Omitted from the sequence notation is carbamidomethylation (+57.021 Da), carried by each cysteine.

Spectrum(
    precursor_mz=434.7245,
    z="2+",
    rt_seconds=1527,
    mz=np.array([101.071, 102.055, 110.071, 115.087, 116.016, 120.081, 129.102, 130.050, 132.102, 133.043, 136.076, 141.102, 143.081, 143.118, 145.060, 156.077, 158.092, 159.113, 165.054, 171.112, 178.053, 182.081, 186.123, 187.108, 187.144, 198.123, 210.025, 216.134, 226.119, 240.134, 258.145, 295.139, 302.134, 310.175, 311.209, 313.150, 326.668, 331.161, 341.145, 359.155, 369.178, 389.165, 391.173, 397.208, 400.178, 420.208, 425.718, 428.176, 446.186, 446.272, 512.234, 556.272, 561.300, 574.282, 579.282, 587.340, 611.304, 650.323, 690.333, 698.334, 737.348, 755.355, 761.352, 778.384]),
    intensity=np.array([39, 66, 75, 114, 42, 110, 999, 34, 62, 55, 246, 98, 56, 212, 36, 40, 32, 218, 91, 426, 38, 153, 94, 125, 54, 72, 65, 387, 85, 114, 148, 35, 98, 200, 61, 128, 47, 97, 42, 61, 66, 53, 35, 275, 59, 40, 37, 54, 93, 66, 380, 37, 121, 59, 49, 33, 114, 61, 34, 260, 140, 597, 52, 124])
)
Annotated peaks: 182.081 = y1 | 310.175 = y2 | 397.208 = y3 | 512.234 = y4 | 611.304 = y5 | 698.334 = y6 | 755.355 = y7 | 171.112 = b2 | 258.145 = b3 | 737.348 = y7-H2O | 369.178 = y7-H2O++ | 240.134 = b3-H2O | 143.118 = a2 | 425.718 = precursor-H2O++ | 145.060 = internal GS | 159.113 = internal SV-CO | 187.108 = internal SV | 198.123 = internal SK-H2O | 216.134 = internal SK | 302.134 = internal SVD | 313.150 = internal DSK-H2O | 331.161 = internal DSK | 359.155 = internal GSVD | 389.165 = internal SVDS | 136.076 = immonium Y
First choice: LGSVDSKY - firm
Modified residues: none
Monoisotopic mass: 867.4338 Da
Precursor error: +0.7 ppm
Share of listed intensity explained: 58%
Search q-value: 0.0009
Organism: Homo sapiens
Order not fixed by the main ion series: none

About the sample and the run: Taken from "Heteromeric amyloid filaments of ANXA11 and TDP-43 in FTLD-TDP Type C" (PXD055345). The sample originates from Homo sapiens. The sample: material: prefrontal cortex, sarkosyl-insoluble filament extract; clinical group: FTLD-TDP type C; extract: sarkosyl-insoluble, chymotrypsin digest; fraction: 1. Enzymatic digestion was performed using chymotrypsin. Recorded with HCD fragmentation (instrument: Q Exactive Plus).